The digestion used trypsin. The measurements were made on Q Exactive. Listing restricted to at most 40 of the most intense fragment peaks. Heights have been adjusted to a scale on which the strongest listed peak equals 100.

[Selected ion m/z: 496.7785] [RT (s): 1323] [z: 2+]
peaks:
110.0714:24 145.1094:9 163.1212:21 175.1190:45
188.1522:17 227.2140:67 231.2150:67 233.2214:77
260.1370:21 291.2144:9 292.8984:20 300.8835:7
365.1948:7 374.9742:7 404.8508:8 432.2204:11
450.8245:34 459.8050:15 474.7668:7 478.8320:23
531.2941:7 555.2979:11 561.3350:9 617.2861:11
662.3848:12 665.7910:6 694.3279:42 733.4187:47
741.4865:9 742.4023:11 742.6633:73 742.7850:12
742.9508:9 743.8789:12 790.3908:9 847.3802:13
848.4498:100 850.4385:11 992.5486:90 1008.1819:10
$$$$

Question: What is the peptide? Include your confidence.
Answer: (+144.10)-DATVTSVR, high, 99%

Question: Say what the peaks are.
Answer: 145.11 -> intact tag, 175.12 -> y(1), 260.14 -> b(1), 432.22 -> b(3), 531.29 -> b(4), 561.34 -> y(5), 662.38 -> y(6), 733.42 -> y(7), 992.55 -> precursor

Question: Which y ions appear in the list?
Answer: y1, y5, y6 and y7.

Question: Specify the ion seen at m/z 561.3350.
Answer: m/z 561.3350, ion y(5), the last 5 residues (VTSVR), charge 1+.

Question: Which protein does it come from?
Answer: Hybrid peroxiredoxin hyPrx5 (E8M63_09815, A0A1D3ETN3), residues 207 to 214; it is shared, with other genes numbering 1.

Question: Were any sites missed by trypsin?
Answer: Missed cleavages: none.